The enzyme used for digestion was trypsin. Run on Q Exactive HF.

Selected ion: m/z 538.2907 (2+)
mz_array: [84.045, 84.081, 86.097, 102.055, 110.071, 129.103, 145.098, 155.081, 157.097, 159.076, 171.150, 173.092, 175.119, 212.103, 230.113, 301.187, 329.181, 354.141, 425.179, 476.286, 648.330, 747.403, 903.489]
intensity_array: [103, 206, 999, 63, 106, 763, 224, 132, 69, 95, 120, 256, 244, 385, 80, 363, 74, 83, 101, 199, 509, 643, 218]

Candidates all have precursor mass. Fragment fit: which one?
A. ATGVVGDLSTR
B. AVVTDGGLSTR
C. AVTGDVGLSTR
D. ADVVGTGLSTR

Candidate A.

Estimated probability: 0.99
Annotated peaks:
86.097,L/I immonium
129.103,int. GV-CO
145.098,a_2
155.081,b_2-H2O
157.097,int. GV
159.076,int. TG
173.092,b_2
175.119,y_1
212.103,b_3-H2O
230.113,b_3
301.187,a_4
329.181,b_4
476.286,y_4
648.330,y_6
747.403,y_7
903.489,y_9